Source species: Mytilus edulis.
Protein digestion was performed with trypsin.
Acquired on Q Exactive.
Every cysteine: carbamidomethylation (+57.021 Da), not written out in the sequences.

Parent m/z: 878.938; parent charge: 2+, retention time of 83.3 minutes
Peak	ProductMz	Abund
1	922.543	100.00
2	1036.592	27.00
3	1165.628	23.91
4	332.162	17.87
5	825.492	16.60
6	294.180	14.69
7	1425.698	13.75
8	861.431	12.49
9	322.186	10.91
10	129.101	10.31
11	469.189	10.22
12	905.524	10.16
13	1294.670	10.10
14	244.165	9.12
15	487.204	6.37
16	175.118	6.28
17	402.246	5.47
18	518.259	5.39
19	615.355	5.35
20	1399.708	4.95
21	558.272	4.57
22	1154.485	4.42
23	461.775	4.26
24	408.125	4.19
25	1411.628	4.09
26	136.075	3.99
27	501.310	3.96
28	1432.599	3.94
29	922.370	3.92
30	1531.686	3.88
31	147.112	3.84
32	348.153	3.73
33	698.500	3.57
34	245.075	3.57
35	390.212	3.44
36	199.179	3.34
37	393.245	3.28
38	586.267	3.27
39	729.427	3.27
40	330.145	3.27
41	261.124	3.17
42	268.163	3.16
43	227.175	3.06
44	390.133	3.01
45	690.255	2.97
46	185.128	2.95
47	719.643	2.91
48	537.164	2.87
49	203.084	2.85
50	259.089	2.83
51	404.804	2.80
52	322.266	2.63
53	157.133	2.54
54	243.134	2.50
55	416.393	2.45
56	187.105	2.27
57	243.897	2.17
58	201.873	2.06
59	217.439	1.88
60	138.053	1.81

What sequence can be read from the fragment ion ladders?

The 2+ precursor ion, m/z 878.938, has neutral mass 1755.861 Da.

y ions, from the C-terminus, starting at water plus a proton (19.018):
y1 175.118: +156.100 = R
y3 402.246: +227.128 = a gap that could be A + R, or L/I + N, or Q + V
y4 501.310: +99.064 = V
y5 615.355: +114.045 = N
y7 825.492: +210.137 = a gap that could be L/I + P
y8 922.543: +97.051 = P
y9 1036.592: +114.049 = N
y10 1165.628: +129.036 = E
y11 1294.670: +129.042 = E
y12 1425.698: +131.028 = M
Step from the last y ion to MH+: 331.17 = a gap (residues unknown)

b series, read from the N-terminus, beginning at a proton (1.007):
b2 185.128: +184.121 = a gap that could be A + L/I
b3 332.162: +147.034 = M(+15.99)

Result: (184.121 Da)M(ox)MEENP(210.137 Da)NV(227.128 Da)R, incomplete where a mass is shown.

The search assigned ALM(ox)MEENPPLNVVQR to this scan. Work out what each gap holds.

AL accounts for the 184.121 gap (calc. 184.121).
PL accounts for the 210.137 gap (calc. 210.137).
VQ accounts for the 227.128 gap (calc. 227.127).
Its calculated mass is 1755.865 Da, and the precursor gives 1755.861.

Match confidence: 99%
Peak annotations: y8 (922.543) | y9 (1036.592) | y10 (1165.628) | b3 (332.162) | y7 (825.492) | y12 (1425.698) | y8-NH3 (905.524) | y11 (1294.670) | y1 (175.118) | y3 (402.246) | y5 (615.355) | y8++ (461.775) | int(M(ox)ME) (408.125) | y4 (501.310) | int(LM(ox)) (261.124) | b3-CH4SO (268.163) | int(MEE) (390.133) | b2 (185.128) | int(M(ox)MEE) (537.164) | a2 (157.133)